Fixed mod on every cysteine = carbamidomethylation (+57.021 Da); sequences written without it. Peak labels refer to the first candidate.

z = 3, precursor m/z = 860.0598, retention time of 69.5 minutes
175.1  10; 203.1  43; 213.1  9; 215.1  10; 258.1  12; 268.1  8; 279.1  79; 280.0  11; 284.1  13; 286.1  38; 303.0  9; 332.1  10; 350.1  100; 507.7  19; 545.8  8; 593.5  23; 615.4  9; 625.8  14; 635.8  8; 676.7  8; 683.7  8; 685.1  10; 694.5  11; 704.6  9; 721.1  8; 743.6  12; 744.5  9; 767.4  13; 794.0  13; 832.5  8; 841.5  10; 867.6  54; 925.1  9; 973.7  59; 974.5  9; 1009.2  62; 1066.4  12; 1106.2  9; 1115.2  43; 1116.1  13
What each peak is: y1 +R at 175.1, y5^2 at 286.1, y7 +RN at 841.5, y11^2 at 593.5, y13^2 +SD at 694.5, y16^2 +GAA at 794.0, y17^2 +F at 867.6, y18^2 +D at 925.1, y19^2 +P at 973.7, y20^2 +A at 1009.2, y21^2 +D at 1066.4, y22^2 +P at 1115.2, y23^3 +A at 767.4, b2 +MM(ox) at 279.1, b3 +A at 350.1, y2-NH3 at 215.1, y22-H2O^2 at 1106.2, b3-H2O at 332.1
Likeliest peptide: MM(ox)APDAPDFGAASDGDGDRNLIIGR (0.50); M(ox)MAPDAPDFGAASDGDGDRNLIIGR (0.50)
The site of the modification is ambiguous.

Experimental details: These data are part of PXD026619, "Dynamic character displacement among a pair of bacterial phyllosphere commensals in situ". The study covers Rhizobium sp. Leaf68 and Sphingomonas sp. Leaf257. Digestion protease: trypsin. Measured on Orbitrap Fusion (HCD). MS2 resolution: low (0.5 m/z tolerance).